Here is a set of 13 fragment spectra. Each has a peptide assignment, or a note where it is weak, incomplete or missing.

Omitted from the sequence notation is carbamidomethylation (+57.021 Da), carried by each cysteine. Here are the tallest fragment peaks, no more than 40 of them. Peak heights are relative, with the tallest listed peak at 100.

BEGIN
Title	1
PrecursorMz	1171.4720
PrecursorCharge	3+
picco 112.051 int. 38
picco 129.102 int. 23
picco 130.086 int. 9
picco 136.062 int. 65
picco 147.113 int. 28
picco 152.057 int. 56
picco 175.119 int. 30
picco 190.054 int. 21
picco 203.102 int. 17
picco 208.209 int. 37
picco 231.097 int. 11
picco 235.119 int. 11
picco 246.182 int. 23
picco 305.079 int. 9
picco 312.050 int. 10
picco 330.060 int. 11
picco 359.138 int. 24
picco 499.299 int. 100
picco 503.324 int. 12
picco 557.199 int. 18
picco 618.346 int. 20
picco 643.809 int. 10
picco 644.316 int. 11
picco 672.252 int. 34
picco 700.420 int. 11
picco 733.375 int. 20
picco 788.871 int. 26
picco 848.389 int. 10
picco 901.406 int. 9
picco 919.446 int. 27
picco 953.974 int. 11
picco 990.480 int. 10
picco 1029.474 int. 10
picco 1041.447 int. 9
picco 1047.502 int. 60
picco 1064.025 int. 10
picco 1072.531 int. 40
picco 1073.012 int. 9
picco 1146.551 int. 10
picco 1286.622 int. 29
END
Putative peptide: TEPHS(+79.97)GNVS(+79.97)EAGDLASTTDVAS(+79.97)VGAADDDKEVK (0.45) / TEPHS(+79.97)GNVS(+79.97)EAGDLAS(+79.97)TTDVASVGAADDDKEVK (0.05) / T(+79.97)EPHSGNVS(+79.97)EAGDLASTTDVAS(+79.97)VGAADDDKEVK (0.05) / T(+79.97)EPHS(+79.97)GNVSEAGDLASTTDVAS(+79.97)VGAADDDKEVK (0.05) / none of these (0.40)
The doubt is over which residue is modified.
Assignments, taking the likeliest candidate:
147.113 y_1
246.182 y_2
503.324 y_4
618.346 y_5
733.375 y_6
848.389 y_7
919.446 y_8
990.480 y_9
1047.502 y_10
1146.551 y_11
231.097 b_2
129.102 y_1-H2O
130.086 y_1-NH3
1029.474 y_10-H2O
1286.622 y_13-H3PO4
643.809 y_13-H3PO4²⁺
672.252 b_13-H3PO4²⁺
203.102 a_2
644.316 y_13-H3PO4²⁺ M+1

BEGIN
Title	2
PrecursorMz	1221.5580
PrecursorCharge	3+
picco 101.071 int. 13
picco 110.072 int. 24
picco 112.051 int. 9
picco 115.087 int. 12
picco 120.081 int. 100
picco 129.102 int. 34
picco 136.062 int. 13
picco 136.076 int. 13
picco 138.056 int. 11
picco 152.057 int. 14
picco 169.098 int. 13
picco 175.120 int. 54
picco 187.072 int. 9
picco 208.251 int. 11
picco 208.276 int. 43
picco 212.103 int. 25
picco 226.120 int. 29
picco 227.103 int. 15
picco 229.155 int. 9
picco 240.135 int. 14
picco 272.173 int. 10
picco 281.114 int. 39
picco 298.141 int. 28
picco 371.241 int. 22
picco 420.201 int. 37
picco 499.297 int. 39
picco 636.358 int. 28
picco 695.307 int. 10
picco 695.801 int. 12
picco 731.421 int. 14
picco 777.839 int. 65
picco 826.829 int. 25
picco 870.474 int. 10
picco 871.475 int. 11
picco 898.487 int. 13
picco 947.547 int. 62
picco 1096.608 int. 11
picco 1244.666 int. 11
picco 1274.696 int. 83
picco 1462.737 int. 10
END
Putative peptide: AAS(+79.97)AHPQDSGQGQQQGPGSTGTAGMPTEPTLHGAPVR at M+1 (0.75) / AASAHPQDS(+79.97)GQGQQQGPGSTGTAGMPTEPTLHGAPVR at M+1 (0.05) / none of these (0.20)
The doubt is over which residue is modified.
Assignments, taking the likeliest candidate:
175.120 y_1
371.241 y_3
499.297 y_5
636.358 y_6
947.547 y_9
1274.696 y_12
1462.737 y_14
212.103 b_3-H3PO4
420.201 b_5-H3PO4
115.087 a_2
226.120 internal-GAP
101.071 Q immonium
110.072 H immonium

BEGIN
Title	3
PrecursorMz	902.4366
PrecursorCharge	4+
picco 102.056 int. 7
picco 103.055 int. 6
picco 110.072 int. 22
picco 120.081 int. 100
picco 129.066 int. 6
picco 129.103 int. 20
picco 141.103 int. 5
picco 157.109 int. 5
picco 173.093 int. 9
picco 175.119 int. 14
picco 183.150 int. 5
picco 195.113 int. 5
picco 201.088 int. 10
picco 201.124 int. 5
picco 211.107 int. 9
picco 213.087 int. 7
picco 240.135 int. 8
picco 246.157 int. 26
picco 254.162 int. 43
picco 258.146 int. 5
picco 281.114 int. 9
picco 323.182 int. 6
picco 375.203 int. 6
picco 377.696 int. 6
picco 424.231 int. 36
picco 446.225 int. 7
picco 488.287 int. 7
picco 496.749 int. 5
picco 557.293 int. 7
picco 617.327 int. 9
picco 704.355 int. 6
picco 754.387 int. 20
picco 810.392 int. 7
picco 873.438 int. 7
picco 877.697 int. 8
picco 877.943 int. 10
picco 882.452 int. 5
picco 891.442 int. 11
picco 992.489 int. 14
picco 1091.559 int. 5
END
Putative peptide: RPS(+79.97)TPGGRPIPMTVVEETPDSTGAVTHHEIEAR at M+2 (0.55) / RPST(+79.97)PGGRPIPMTVVEETPDSTGAVTHHEIEAR at M+2 (0.35)
The doubt is over which residue is modified.
Protein: Uncharacterized protein (NCU02809, Q7SEK5)
Assignments, taking the likeliest candidate:
175.119 y_1
246.157 y_2
375.203 y_3
488.287 y_4
617.327 y_5
754.387 y_6
377.696 y_6²⁺
891.442 y_7
446.225 y_7²⁺
992.489 y_8
496.749 y_8²⁺
1091.559 y_9
704.355 y_13²⁺
810.392 y_15²⁺
254.162 b_2
157.109 y_1-H2O
873.438 y_7-H2O
323.182 b_3-H3PO4
424.231 b_4-H3PO4
129.066 internal-GA
173.093 internal-EA-CO
201.088 internal-EA
201.124 internal-TV
213.087 internal-PD
102.056 E immonium
110.072 H immonium

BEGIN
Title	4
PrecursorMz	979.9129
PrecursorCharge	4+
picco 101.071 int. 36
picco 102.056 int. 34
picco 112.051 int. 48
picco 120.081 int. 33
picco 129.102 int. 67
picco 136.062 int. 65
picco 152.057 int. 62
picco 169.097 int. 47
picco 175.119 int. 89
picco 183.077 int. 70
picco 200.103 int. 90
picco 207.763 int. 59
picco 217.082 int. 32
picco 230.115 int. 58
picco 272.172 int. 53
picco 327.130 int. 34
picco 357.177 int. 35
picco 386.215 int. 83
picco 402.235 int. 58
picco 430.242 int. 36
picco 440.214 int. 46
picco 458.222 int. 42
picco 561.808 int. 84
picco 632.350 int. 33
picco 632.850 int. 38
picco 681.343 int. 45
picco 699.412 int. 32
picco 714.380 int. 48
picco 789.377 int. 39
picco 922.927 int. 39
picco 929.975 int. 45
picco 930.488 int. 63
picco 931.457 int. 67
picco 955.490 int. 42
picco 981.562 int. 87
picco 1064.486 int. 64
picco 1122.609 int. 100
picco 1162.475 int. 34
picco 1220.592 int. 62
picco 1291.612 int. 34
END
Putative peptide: AQSEVTQNGVNYHDDDDLSS(+79.97)PRSPTS(+79.97)PGSPGASPASK at M+1 (0.10) / AQSEVTQNGVNYHDDDDLSSPRS(+79.97)PTS(+79.97)PGSPGASPASK at M+1 (0.10) / AQSEVTQNGVNYHDDDDLSS(+79.97)PRS(+79.97)PTSPGSPGASPASK at M+1 (0.10) / none of these (0.70)
The doubt is over which residue is modified.
Assignments, taking the likeliest candidate:
402.235 y_4
714.380 y_8
955.490 y_11
200.103 b_2
1291.612 b_12
129.102 y_1-H2O
183.077 b_2-NH3
101.071 Q immonium
102.056 E immonium

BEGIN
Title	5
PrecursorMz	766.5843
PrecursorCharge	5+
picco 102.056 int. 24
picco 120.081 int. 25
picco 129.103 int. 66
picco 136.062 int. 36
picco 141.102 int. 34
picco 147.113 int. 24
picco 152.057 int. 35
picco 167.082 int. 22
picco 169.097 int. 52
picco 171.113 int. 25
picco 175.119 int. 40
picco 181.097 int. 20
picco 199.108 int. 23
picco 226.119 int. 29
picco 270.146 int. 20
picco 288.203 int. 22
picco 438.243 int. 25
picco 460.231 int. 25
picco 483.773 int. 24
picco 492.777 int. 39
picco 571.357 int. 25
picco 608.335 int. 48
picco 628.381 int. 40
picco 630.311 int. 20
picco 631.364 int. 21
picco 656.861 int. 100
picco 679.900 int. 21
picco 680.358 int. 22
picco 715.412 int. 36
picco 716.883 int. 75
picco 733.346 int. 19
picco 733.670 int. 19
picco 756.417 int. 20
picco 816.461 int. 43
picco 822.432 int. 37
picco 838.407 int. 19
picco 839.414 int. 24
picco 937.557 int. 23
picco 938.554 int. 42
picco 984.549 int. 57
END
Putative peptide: not identified

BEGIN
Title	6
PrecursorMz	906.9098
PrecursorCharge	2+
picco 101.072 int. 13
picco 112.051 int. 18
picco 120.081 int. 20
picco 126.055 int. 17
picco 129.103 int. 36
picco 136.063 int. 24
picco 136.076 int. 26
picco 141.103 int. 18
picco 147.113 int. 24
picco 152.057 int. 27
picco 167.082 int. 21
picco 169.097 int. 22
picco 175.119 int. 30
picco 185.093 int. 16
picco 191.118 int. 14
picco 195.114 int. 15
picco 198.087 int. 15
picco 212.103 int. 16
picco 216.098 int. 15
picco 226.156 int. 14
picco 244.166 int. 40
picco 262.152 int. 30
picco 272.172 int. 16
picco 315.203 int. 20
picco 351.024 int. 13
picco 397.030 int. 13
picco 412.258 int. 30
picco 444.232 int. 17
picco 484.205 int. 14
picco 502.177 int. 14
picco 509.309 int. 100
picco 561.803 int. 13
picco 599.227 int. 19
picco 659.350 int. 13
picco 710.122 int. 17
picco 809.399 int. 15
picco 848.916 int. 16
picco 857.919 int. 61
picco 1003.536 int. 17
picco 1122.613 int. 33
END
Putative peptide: PPSSDDITSGVSKMS(+79.97)PK (0.95)
Formula: C72H122N19O31PS; Monoisotopic mass: 1811.8012 Da; Protein: Ubiquitin-like protein smt3 (NCU05262, Q7S8C3)
Assignments:
147.113 y_1
244.166 y_2
195.114 b_2
484.205 b_5
599.227 b_6
129.103 y_1-H2O
226.156 y_2-H2O
444.232 y_4-H3PO4
659.350 y_6-H3PO4
809.399 y_16-H3PO4²⁺
857.919 prec-H3PO4²⁺
315.203 internal-VSK
502.177 internal-PSSDD

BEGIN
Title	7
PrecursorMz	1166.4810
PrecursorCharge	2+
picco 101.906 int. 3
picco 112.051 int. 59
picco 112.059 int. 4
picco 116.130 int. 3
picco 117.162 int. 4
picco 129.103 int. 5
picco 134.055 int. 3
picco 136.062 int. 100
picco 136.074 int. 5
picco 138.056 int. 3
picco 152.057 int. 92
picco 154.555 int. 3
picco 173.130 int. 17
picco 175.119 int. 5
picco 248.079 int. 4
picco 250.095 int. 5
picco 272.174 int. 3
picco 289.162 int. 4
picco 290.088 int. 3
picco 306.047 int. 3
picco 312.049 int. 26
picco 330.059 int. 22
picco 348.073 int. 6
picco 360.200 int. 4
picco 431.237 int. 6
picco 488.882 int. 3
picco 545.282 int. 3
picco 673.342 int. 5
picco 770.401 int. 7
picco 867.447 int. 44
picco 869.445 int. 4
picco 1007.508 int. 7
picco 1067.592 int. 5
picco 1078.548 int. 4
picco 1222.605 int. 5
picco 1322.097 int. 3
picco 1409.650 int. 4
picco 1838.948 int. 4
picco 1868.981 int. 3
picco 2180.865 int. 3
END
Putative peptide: TVDSDSGYGEGSAAS(+79.97)PPGANAANR at M+1 (0.90)
Formula: C90H140N29O42P; Monoisotopic mass: 2329.9448 Da; Protein: MAP kinase activator (NCU06593, Q7S9S2)
Assignments:
175.119 y_1
289.162 y_2
360.200 y_3
431.237 y_4
545.282 y_5
673.342 y_7
770.401 y_8
867.447 y_9
1007.508 y_11-H3PO4
1078.548 y_12-H3PO4
1222.605 y_14-H3PO4
173.130 a_2
136.074 Y immonium

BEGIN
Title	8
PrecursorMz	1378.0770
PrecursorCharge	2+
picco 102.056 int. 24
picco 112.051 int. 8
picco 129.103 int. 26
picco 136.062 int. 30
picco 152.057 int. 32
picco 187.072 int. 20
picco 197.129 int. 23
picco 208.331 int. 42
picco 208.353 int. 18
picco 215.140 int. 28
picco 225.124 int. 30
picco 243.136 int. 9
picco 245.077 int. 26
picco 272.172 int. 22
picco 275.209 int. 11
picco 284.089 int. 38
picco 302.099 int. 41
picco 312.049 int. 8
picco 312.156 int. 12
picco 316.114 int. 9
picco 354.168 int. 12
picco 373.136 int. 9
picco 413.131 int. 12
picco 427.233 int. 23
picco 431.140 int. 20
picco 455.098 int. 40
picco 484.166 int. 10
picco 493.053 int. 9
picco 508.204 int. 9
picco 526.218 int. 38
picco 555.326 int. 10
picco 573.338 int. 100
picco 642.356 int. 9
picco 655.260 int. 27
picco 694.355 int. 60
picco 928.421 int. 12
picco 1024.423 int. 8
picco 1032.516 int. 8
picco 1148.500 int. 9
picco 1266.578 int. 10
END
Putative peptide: ELEGDEAGTGTPVDTSS(+79.97)VTSS(+79.97)PSNKK at M+2 (0.15) / ELEGDEAGTGTPVDT(+79.97)SSVTSS(+79.97)PSNKK at M+2 (0.15) / ELEGDEAGTGTPVDTS(+79.97)SVTSS(+79.97)PSNKK at M+2 (0.10) / ELEGDEAGTGT(+79.97)PVDTSSVTSS(+79.97)PSNKK at M+2 (0.10) / none of these (0.50)
The doubt is over which residue is modified.
Assignments, taking the likeliest candidate:
275.209 y_2
573.338 y_5
928.421 y_8
243.136 b_2
129.103 y_1-H2O
555.326 y_5-H2O
642.356 y_6-H3PO4
225.124 b_2-H2O
354.168 b_3-H2O
526.218 b_5-H2O
655.260 b_6-H2O
102.056 a_1
215.140 a_2
284.089 internal-EGD-H2O
302.099 internal-EGD
312.156 internal-PVD
316.114 internal-DEA
373.136 internal-GDEA
427.233 internal-PSNK
431.140 internal-EGDE

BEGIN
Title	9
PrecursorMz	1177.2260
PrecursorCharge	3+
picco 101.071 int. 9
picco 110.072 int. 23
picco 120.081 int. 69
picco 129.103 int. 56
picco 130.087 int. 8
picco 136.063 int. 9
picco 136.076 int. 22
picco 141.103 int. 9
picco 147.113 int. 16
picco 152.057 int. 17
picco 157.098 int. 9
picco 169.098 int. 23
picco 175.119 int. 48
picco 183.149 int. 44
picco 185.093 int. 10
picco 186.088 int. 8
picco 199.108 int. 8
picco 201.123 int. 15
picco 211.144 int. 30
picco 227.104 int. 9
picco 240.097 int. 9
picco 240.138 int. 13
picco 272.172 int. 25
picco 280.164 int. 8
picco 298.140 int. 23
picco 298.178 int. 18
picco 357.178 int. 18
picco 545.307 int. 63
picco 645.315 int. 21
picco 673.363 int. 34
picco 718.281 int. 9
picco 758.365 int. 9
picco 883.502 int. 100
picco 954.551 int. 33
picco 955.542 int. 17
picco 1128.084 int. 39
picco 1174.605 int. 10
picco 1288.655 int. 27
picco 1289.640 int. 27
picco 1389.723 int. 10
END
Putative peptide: S(+79.97)TSVNSTFSFAANLFPLSSTTGGGYAPLGAPTATR at M+1 (0.20) / STSVNS(+79.97)TFSFAANLFPLSSTTGGGYAPLGAPTATR at M+1 (0.15) / STS(+79.97)VNSTFSFAANLFPLSSTTGGGYAPLGAPTATR at M+1 (0.15) / STSVNSTFS(+79.97)FAANLFPLSSTTGGGYAPLGAPTATR at M+1 (0.10) / none of these (0.40)
The doubt is over which residue is modified.
Assignments, taking the likeliest candidate:
175.119 y_1
545.307 y_5
673.363 y_7
883.502 y_9
954.551 y_10
1174.605 y_12
1288.655 y_14
1389.723 y_15
357.178 b_4-H3PO4
141.103 internal-AP-CO
169.098 internal-AP
183.149 internal-PL-CO
186.088 internal-AN
199.108 internal-PT
201.123 internal-LS
211.144 internal-PL
280.164 internal-PLS-H2O
298.178 internal-PLS
120.081 F immonium
136.076 Y immonium

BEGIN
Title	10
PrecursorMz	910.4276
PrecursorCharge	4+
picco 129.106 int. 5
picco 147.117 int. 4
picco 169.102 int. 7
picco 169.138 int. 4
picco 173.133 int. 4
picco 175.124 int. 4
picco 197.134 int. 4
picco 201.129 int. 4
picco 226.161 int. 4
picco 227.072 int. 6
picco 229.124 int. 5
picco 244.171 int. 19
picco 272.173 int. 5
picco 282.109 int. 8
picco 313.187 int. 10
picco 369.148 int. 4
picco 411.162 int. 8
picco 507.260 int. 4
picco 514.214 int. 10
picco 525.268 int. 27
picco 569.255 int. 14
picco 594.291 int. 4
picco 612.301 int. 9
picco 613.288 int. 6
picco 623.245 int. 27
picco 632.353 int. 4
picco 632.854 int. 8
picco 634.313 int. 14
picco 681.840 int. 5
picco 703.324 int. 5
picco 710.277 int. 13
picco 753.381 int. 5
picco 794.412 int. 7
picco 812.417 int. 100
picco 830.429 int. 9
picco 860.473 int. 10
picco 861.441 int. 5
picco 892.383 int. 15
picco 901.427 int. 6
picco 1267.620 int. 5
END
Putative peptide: SLGDASAPATS(+79.97)PTPDSGSPVIAAAPAPPTAPTPNDETK at M+2 (0.15) / SLGDASAPATSPTPDSGS(+79.97)PVIAAAPAPPTAPTPNDETK at M+2 (0.15) / SLGDASAPATSPT(+79.97)PDSGSPVIAAAPAPPTAPTPNDETK at M+2 (0.10) / none of these (0.60)
The doubt is over which residue is modified.
Assignments, taking the likeliest candidate:
703.324 y_6
901.427 y_8
1267.620 y_12
634.313 y_12²⁺

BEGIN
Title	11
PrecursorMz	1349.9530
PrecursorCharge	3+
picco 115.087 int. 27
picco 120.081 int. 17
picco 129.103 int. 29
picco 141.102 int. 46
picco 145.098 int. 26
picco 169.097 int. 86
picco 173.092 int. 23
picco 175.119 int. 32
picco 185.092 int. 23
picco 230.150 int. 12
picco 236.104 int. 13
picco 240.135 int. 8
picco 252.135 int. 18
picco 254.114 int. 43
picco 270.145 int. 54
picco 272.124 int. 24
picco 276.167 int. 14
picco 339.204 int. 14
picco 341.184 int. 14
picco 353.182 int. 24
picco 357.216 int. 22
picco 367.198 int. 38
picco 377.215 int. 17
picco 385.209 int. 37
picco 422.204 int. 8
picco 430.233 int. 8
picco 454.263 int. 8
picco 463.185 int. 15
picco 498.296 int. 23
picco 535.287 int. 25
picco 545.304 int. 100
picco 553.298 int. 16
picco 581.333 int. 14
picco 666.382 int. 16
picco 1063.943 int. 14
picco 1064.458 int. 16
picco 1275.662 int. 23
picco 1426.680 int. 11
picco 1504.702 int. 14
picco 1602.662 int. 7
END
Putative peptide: TAPAPS(+79.97)SIITSAPYSDLTETLTKSPTSSSSSSTS(+79.97)PATTR at M+2 (0.25) / TAPAPSSIITSAPYSDLTETLTKSPT(+79.97)SSSSSSTS(+79.97)PATTR at M+2 (0.15) / none of these (0.60)
The doubt is over which residue is modified.
Assignments, taking the likeliest candidate:
175.119 y_1
276.167 y_2
377.215 y_3
545.304 y_5
173.092 b_2
270.145 b_3
341.184 b_4
1602.662 y_16-H2O
252.135 b_3-H2O
145.098 a_2
240.135 internal-APA
463.185 internal-PYSD

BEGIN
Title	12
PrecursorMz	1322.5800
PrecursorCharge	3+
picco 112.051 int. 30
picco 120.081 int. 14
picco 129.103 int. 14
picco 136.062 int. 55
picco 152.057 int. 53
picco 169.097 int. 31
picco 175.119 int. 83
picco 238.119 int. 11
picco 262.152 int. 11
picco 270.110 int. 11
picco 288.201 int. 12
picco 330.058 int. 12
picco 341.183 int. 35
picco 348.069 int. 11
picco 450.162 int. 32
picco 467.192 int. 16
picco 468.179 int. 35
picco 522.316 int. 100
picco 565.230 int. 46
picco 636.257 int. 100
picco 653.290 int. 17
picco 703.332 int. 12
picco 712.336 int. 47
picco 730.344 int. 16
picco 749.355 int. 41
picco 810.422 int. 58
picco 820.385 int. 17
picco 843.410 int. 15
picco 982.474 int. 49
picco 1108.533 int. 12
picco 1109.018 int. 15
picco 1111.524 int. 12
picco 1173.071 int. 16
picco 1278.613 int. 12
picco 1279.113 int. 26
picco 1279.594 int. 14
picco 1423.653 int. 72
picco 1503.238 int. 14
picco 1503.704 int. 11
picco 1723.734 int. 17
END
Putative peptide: QGTES(+79.97)PALATSSTPDKPAS(+79.97)LAAGNEPSQEGDSSNPHIR at M+1 (0.55) / QGTESPALATSST(+79.97)PDKPAS(+79.97)LAAGNEPSQEGDSSNPHIR at M+1 (0.10) / none of these (0.35)
The doubt is over which residue is modified.
Assignments, taking the likeliest candidate:
175.119 y_1
288.201 y_2
522.316 y_4
810.422 y_7
982.474 y_9
1111.524 y_10
1423.653 y_13
712.336 y_13²⁺
1723.734 y_16
703.332 y_13-H2O²⁺
1108.533 y_22-H3PO4²⁺
1278.613 y_25-H3PO4²⁺
270.110 b_3-NH3
653.290 b_7-H3PO4
169.097 internal-PA
341.183 internal-PDK
1279.113 y_25-H3PO4²⁺ M+1

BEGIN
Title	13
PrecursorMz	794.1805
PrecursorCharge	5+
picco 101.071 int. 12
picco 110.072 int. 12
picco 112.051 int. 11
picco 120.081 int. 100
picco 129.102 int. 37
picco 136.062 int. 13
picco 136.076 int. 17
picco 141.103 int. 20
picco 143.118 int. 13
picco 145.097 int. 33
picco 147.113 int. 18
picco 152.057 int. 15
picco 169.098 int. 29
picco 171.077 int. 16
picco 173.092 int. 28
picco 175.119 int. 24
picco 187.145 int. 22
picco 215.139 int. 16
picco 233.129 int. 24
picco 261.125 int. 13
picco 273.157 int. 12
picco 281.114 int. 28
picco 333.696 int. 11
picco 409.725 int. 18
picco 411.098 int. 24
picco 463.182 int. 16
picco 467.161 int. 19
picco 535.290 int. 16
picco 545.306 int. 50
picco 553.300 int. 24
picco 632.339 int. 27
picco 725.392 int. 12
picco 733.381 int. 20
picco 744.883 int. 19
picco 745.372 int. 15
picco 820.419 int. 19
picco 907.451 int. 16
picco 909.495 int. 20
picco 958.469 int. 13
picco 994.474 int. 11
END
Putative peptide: TAPAPSSIITSAPYSDLTETLTKS(+79.97)PTSSSSSSTSPATTR at M+1 (0.15) / TAPAPSSIITS(+79.97)APYSDLTETLTKSPTSSSSSSTSPATTR at M+1 (0.05) / TAPAPSSIITSAPYSDLTETLTKSPTS(+79.97)SSSSSTSPATTR at M+1 (0.05) / none of these (0.75)
The doubt is over which residue is modified.
Assignments, taking the likeliest candidate:
175.119 y_1
545.306 y_5
273.157 y_5²⁺
632.339 y_6
733.381 y_7
820.419 y_8
907.451 y_9
994.474 y_10
173.092 b_2
725.392 b_8
145.097 a_2
463.182 internal-PYSD
553.300 internal-PAPSSI
136.076 Y immonium

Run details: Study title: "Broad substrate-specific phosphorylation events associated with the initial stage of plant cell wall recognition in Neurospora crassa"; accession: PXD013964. The sample was taken from Neurospora crassa. The sample was digested using trypsin. MS instrument: Q Exactive.